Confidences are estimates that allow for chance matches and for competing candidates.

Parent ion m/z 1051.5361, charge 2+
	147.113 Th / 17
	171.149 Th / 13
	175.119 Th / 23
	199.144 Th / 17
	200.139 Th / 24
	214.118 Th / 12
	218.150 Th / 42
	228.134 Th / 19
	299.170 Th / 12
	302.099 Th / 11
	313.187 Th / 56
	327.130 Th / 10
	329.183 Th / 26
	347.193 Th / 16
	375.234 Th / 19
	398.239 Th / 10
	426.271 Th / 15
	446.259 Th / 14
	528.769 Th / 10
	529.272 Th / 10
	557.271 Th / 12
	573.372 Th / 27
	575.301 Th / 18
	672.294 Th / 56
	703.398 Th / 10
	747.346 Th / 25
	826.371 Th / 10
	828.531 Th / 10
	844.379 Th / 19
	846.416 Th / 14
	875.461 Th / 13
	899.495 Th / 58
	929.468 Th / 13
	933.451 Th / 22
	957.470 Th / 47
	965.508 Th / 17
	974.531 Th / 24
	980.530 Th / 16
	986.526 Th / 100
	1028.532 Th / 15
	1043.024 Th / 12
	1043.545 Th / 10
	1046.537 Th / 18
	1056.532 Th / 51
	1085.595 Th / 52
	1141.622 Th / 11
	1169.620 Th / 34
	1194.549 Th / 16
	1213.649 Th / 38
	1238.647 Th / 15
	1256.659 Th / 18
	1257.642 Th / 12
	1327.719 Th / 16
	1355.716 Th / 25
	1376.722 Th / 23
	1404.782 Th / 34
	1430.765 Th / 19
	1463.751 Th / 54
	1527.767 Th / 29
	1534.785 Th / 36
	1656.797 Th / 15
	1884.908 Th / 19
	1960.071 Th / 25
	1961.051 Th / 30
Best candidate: D(cam)RVEDATLVLSVGDEVEAK - tentative; alternatively (cam)-DRVEDATLVLSVGDEVEAK - doubtful; alternatively DRVE(cam)DATLVLSVGDEVEAK - doubtful
Same sequence; the site is what is uncertain.
Observed mass: 2101.058 Da
Marked peaks, assuming the first: 147.113 (y1), 218.150 (y2), 347.193 (y3), 446.259 (y4), 575.301 (y5), 747.346 (y7), 846.416 (y8), 933.451 (y9), 1046.537 (y10), 1430.765 (y14), 965.508 (y18^2+), 557.271 (b4), 672.294 (b5), 844.379 (b7), 957.470 (b8), 1056.532 (b9), 528.769 (b9^2+), 1169.620 (b10), 1256.659 (b11), 1355.716 (b12), 1527.767 (b14), 1656.797 (b15), 1884.908 (b17), 200.139 (y2-H2O), 329.183 (y3-H2O), 1028.532 (y10-H2O), 826.371 (b7-H2O), 1238.647 (b11-H2O), 529.272 (a4), 929.468 (a8), 1141.622 (a10), 1327.719 (a12), 1043.024 (p-NH3^2+), 302.099 (GDE internal)

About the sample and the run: Sample details: method: data-dependent acquisition. Cleavage enzyme: trypsin. The peptide ions were fragmented by HCD.